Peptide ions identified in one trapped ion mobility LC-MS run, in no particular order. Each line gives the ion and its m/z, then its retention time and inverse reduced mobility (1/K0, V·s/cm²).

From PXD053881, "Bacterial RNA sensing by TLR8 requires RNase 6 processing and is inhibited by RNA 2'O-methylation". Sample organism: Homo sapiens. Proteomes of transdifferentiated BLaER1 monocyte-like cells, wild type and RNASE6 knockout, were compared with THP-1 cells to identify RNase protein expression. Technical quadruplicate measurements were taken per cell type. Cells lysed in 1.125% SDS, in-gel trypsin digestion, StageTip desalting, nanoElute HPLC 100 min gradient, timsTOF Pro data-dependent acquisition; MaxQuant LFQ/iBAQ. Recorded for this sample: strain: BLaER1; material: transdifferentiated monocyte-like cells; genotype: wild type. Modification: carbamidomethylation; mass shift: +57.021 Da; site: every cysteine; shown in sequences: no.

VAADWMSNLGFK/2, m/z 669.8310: 77.6 min, 1/K0 0.947
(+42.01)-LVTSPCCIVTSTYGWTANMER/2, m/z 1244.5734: 89.1 min, 1/K0 1.288
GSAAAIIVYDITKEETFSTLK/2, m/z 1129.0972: 85.2 min, 1/K0 1.343
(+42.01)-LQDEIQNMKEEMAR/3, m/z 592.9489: 59.2 min, 1/K0 0.871
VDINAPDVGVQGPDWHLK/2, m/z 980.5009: 67.2 min, 1/K0 1.168
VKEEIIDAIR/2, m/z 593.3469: 36.0 min, 1/K0 0.914
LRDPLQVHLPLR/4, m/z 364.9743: 55.0 min, 1/K0 0.724
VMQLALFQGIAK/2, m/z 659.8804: 79.0 min, 1/K0 0.955
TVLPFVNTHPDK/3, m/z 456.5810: 44.1 min, 1/K0 0.763
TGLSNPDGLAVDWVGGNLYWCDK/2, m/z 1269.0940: 86.9 min, 1/K0 1.277
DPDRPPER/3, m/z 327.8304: 4.5 min, 1/K0 0.669
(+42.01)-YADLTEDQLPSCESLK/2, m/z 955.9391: 69.7 min, 1/K0 1.078
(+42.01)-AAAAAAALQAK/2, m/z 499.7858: 22.8 min, 1/K0 0.884
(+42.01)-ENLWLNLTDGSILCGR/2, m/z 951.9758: 92.7 min, 1/K0 1.121
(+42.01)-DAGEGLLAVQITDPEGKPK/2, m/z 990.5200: 68.3 min, 1/K0 1.288
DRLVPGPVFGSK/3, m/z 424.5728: 44.2 min, 1/K0 0.735
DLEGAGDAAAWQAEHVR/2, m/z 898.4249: 50.8 min, 1/K0 1.197
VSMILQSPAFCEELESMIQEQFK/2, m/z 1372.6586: 94.8 min, 1/K0 1.382
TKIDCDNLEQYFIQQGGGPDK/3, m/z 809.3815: 68.2 min, 1/K0 0.881
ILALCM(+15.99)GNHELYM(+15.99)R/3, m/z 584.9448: 65.4 min, 1/K0 0.829
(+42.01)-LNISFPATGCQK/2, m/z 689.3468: 67.5 min, 1/K0 0.956
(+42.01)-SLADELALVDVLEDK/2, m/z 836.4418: 92.3 min, 1/K0 1.078
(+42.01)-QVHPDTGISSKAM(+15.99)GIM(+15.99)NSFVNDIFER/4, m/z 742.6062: 75.3 min, 1/K0 0.849
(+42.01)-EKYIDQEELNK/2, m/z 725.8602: 31.5 min, 1/K0 0.976
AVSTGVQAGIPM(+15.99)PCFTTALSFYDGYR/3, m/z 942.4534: 86.3 min, 1/K0 0.990
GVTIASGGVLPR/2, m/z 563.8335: 44.9 min, 1/K0 0.926
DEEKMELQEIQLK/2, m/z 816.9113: 53.3 min, 1/K0 1.058
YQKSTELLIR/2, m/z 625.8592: 23.4 min, 1/K0 0.927
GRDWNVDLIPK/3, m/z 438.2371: 53.8 min, 1/K0 0.774
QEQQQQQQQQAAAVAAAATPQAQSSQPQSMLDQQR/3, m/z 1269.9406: 55.9 min, 1/K0 1.120
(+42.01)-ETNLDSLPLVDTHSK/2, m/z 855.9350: 66.7 min, 1/K0 1.084
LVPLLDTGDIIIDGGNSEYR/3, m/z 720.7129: 85.8 min, 1/K0 0.986
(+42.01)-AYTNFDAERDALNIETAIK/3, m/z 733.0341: 76.6 min, 1/K0 0.949
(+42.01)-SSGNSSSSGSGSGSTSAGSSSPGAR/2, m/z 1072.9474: 6.5 min, 1/K0 1.119
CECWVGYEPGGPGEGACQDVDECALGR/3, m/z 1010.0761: 66.9 min, 1/K0 1.021
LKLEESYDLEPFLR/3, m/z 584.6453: 74.3 min, 1/K0 0.846
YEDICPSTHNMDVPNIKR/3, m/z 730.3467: 41.1 min, 1/K0 0.892
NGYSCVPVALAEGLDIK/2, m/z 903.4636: 80.0 min, 1/K0 1.085
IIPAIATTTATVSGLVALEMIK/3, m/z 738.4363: 94.4 min, 1/K0 1.003
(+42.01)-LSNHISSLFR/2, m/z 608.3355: 61.4 min, 1/K0 0.916
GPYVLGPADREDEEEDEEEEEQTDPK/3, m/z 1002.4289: 40.5 min, 1/K0 1.023
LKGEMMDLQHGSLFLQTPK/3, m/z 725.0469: 64.9 min, 1/K0 0.922
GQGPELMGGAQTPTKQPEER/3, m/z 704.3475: 26.2 min, 1/K0 0.865
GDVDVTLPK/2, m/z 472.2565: 34.4 min, 1/K0 0.810
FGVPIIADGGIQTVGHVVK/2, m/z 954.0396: 74.0 min, 1/K0 1.292
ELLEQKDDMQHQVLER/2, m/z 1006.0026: 35.7 min, 1/K0 1.163
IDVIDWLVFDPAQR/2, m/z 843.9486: 92.5 min, 1/K0 1.043
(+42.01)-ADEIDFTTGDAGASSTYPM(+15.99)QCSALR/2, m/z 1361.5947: 80.3 min, 1/K0 1.331
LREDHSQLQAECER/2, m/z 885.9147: 8.4 min, 1/K0 1.078
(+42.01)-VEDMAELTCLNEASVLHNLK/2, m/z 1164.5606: 84.6 min, 1/K0 1.361
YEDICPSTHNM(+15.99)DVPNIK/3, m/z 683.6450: 37.5 min, 1/K0 0.876
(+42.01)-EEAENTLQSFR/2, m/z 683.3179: 50.0 min, 1/K0 0.957
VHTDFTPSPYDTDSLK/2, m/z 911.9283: 43.6 min, 1/K0 1.091